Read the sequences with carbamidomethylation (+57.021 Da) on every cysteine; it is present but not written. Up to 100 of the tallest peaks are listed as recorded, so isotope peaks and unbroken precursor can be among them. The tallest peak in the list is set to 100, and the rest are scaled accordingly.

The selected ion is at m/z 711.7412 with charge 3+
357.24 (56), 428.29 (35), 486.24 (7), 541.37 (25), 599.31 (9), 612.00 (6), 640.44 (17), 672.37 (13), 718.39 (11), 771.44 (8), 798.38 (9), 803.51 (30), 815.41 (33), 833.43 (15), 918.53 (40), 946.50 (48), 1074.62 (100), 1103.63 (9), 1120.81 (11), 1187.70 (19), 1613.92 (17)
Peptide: NKQDLFSLLGVDYVIAPLK
Estimated probability: 99%
Mods: none
Precursor neutral mass: 2132.202 Da
Stretches of unproven order: N1-D4, F6-L8, G10-V11, A16-K19
Peak labels: y4 at 428.29, b4 at 486.24, y5 at 541.37, b5 at 599.31, y6 at 640.44, y7 at 803.51, b7-H2O at 815.41, y8 at 918.53, b8 at 946.50, y10 at 1074.62, y11 at 1187.70

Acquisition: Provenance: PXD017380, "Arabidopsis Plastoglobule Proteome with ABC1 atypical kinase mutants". Source organism: Arabidopsis thaliana. Recorded for this sample: strain: Col-0; time: 2.5 weeks growth; medium: soil, 16 hour photoperiod. Proteolysis: trypsin. The instrument used was Q Exactive.